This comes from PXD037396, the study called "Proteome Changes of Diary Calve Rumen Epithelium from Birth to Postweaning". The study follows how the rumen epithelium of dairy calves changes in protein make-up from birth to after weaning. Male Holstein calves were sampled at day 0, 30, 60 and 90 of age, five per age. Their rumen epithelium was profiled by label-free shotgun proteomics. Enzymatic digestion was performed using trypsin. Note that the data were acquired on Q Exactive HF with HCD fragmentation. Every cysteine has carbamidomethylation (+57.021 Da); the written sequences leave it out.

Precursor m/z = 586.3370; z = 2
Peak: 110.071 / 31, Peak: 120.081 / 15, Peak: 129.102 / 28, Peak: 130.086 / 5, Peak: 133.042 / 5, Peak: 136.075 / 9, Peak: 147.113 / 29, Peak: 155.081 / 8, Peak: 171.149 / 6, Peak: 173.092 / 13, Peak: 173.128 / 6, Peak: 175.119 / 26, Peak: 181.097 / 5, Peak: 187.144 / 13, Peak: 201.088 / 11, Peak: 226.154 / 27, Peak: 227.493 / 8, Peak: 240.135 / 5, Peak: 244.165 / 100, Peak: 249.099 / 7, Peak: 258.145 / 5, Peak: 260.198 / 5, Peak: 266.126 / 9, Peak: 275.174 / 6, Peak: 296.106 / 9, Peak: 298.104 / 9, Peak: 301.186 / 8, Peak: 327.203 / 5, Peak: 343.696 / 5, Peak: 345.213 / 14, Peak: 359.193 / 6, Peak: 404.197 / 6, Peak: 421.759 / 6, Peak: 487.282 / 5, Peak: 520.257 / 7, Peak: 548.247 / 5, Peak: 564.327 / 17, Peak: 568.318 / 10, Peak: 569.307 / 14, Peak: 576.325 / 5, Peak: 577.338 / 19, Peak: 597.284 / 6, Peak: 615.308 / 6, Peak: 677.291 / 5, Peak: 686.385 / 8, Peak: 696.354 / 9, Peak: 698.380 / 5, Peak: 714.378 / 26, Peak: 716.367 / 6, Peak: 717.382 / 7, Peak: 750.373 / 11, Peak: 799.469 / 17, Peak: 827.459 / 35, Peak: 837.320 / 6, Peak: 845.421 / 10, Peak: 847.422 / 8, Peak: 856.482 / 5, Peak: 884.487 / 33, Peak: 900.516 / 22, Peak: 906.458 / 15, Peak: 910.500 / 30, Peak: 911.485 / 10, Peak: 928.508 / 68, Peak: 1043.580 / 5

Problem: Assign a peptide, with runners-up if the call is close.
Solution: TLDREVITPK
Match confidence: near certain, 99%
Also possible: none close

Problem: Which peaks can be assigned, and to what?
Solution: 147.113 y1 | 244.165 y2 | 345.213 y3 | 421.759 y7^2 | 615.308 b5 | 714.378 b6 | 827.459 b7 | 928.508 b8 | 129.102 y1-H2O | 130.086 y1-NH3 | 226.154 y2-H2O | 327.203 y3-H2O | 910.500 b8-H2O | 911.485 b8-NH3 | 187.144 a2 | 686.385 a6 | 799.469 a7 | 900.516 a8 | 577.338 precursor-H2O^2

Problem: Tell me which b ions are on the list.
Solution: b5, b6, b7 and b8.

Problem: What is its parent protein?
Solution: Desmocollin-3 (DSC3, Q28060), residues 532 to 541.

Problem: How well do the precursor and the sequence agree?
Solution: Error -1.2 ppm vs. calculated m/z 586.3377.

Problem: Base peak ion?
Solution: For m/z 244.165, the assignment is y2: the last 2 residues (PK), charge 1+.